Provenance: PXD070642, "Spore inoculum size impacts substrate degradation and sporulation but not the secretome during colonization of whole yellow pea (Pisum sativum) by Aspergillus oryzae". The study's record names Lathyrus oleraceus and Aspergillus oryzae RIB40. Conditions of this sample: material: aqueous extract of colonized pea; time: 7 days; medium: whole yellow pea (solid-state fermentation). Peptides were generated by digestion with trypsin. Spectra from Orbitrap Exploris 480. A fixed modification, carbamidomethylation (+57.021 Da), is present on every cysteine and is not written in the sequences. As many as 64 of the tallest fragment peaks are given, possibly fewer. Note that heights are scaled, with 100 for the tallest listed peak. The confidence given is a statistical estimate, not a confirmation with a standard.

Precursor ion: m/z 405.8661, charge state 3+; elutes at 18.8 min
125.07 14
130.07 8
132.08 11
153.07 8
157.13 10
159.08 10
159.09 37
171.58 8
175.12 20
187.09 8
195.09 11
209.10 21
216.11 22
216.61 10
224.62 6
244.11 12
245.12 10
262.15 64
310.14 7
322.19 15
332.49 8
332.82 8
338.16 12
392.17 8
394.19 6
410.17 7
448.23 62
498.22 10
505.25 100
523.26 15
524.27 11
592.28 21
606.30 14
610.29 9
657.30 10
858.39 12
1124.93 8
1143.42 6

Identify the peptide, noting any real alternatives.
{"IAHGSGSTGWSR": "confident"}

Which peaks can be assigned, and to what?
157.13 a2+; 159.08 int(TG); 159.09 immonium W; 175.12 y1+; 195.09 int(HG); 209.10 int(AH); 216.11 y3-NH3++; 224.62 y3++; 244.11 int(GW); 245.12 y2-NH3+; 262.15 y2+; 322.19 b3+; 338.16 y6-H2O++; 448.23 y3+; 505.25 y4+; 523.26 b6+; 592.28 b7-H2O+; 606.30 y5+; 610.29 b7+

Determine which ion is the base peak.
The annotation at m/z 505.25 is y4+, which stands for the last 4 residues (GWSR), charge 1+.

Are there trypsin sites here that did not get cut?
It has none.

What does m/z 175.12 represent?
The peak at m/z 175.12 is y1+: the last residue (R), charge 1+.

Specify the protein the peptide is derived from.
DNA, SC009 (AO090009000086, Q2UV18, Aspergillus oryzae), residues 353 to 364.